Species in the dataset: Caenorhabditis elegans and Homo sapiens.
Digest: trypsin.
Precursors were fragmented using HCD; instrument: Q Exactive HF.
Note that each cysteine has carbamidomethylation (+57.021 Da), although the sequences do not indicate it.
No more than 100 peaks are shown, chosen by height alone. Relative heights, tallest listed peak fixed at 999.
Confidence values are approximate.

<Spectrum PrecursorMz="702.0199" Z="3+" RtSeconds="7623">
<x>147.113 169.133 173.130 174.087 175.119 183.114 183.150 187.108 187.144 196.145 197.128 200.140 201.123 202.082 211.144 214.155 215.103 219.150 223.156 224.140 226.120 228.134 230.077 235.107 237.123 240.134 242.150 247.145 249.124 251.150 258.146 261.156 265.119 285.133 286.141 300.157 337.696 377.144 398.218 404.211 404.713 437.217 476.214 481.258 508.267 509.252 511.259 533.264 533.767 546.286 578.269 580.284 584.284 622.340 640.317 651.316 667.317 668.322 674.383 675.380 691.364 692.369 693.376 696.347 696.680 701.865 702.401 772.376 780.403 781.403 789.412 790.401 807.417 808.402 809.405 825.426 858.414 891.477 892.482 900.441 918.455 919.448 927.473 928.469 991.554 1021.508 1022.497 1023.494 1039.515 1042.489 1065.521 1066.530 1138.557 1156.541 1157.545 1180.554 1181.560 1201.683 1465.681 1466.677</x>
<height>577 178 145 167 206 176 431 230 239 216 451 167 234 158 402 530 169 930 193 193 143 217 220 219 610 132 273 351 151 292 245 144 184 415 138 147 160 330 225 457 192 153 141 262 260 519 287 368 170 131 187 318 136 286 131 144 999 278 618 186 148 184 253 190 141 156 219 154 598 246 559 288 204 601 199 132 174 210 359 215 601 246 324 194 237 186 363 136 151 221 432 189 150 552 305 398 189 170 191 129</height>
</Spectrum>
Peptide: QLFHLADVDFEDERLEK (prob. 99%)
Mods: none
Calculated mass: 2103.0273 Da
Precursor mass error: +5.0 ppm
Share of listed intensity explained: 43%
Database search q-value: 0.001
Source protein: glutathione transferase (gst-13, Q22814)
Location: 20-36
Stretches of unproven order: Q1-L2, F3-L5, A6-D7, E13-R14, L15-E16
Peak labels: y1 = 147.113, y5 = 674.383, y5++ = 337.696, y6 = 789.412, y7 = 918.455, y8 = 1065.521, y8++ = 533.264, y9 = 1180.554, y10++ = 640.317, y12 = 1465.681, b2 = 242.150, b7 = 825.426, b9 = 1039.515, b14++ = 858.414, y2-H2O = 258.146, y6-NH3 = 772.376, y7-H2O = 900.441, b2-H2O = 224.140, b4-H2O = 508.267, b4-NH3 = 509.252, b5-NH3 = 622.340, b6-NH3 = 693.376, b7-H2O = 807.417, b7-NH3 = 808.402, b7-H2O++ = 404.211, b9-H2O = 1021.508, b9-NH3 = 1022.497, b9-H2O++ = 511.259, a2 = 214.155, prec-NH3+++ = 696.347, internal ADV = 286.141, internal LAD = 300.157, internal LFH = 398.218, internal HLAD = 437.217, b7-H2O++ 13C = 404.713, y8++ 13C = 533.767, y5 13C = 675.380, prec-NH3+++ 13C = 696.680, b7-NH3 13C = 809.405, b9-NH3 13C = 1023.494, y8 13C = 1066.530, y9 13C = 1181.560, y12 13C = 1466.677